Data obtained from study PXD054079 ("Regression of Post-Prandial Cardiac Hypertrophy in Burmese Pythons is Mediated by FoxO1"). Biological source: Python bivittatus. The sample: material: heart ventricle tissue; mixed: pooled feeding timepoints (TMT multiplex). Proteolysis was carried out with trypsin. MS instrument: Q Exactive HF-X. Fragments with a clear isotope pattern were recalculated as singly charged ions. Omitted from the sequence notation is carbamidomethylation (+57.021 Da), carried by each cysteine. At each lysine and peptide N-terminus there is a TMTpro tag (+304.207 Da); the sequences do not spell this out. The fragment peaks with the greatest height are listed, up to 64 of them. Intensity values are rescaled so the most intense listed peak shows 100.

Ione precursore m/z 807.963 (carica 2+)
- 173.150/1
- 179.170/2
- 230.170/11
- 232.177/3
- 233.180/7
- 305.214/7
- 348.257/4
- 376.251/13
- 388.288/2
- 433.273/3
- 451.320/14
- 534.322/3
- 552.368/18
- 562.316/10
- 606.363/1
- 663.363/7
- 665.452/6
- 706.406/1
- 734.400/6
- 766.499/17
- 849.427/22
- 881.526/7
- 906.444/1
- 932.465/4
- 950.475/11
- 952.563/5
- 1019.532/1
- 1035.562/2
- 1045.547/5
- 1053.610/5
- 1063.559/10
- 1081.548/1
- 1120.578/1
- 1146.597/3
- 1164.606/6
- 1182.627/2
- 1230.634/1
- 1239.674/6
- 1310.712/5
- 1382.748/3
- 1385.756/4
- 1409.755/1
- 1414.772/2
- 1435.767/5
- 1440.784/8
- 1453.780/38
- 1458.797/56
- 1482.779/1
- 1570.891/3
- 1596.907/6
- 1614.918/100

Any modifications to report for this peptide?
Negative.

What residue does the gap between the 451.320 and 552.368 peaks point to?
Measured gap 101.048 versus residue mass 101.048: a match to threonine (T).

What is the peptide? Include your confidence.
AGETADTITK
Posterior probability: 99%

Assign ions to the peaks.
intact tag = 305.214; a1 = 348.257; b1 = 376.251; b2 = 433.273; y1 = 451.320; a3 = 534.322; y2 = 552.368; b3 = 562.316; b4 = 663.363; y3 = 665.452; a5 = 706.406; b5 = 734.400; y4 = 766.499; b6 = 849.427; y5 = 881.526; b7-H2O = 932.465; b7 = 950.475; y6 = 952.563; a8 = 1035.562; b8-H2O = 1045.547; y7 = 1053.610; b8 = 1063.559; b9-H2O = 1146.597; b9 = 1164.606; y9 = 1239.674; precursor = 1614.918

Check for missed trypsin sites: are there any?
Missed sites: 0.

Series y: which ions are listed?
y1, y2, y3, y4, y5, y6, y7 and y9.

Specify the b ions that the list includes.
b1, b2, b3, b4, b5, b6, b7, b8 and b9.